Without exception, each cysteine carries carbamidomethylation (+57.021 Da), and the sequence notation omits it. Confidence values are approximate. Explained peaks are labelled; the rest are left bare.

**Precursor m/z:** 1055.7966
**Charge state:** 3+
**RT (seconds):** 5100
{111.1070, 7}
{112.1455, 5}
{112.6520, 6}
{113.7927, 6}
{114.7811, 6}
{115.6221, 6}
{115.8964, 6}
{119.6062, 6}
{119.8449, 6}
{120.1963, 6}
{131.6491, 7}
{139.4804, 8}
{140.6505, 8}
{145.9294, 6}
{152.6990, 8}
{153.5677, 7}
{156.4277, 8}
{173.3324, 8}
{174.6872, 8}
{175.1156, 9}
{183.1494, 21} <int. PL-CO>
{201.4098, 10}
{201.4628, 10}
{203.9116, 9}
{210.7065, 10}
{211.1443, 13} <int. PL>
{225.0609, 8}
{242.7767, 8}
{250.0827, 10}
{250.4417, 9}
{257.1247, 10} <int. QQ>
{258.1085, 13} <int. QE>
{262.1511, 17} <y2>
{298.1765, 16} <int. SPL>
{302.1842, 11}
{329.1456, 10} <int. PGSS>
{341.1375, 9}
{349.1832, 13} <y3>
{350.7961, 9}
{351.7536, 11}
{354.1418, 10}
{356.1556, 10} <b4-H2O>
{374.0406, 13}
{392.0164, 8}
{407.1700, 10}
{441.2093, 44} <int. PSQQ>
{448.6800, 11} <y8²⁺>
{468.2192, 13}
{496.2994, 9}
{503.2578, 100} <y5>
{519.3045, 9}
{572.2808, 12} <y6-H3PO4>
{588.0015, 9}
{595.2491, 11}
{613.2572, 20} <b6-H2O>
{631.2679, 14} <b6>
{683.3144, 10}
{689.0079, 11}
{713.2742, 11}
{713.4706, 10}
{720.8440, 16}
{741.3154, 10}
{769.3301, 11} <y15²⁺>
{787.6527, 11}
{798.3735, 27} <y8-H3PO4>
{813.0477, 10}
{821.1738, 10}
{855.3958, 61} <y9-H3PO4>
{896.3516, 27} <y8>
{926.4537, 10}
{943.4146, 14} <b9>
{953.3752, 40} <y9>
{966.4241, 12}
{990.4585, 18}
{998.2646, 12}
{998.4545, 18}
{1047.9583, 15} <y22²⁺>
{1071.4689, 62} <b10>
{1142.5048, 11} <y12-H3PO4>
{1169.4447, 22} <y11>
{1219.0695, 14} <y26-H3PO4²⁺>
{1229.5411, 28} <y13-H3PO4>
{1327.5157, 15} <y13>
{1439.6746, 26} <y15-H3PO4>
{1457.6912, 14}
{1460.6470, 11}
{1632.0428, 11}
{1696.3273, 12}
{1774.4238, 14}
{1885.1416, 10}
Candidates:
1) ANSTQEPSQQPASSGASPLSASEGPES[Phospho]PGSSR | 90%
PTMs: phosphorylation on S27 | Calculated mass: 3164.3531 Da | Intensity explained: 54% | Cleavages seen: 11 of 31 | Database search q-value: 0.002 | Source protein: PDZ and LIM domain protein 5 (Pdlim5, Q8CI51) | Protein positions: 306-337 | Taxon: Mus musculus | Precursor neutral mass: 3164.368 Da

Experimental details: The sample derives from Mus musculus. The sample: material: cerebellar neural progenitor cells (primary culture); extract: phosphopeptides. Digested with trypsin. The peptides were measured on LTQ Orbitrap Elite.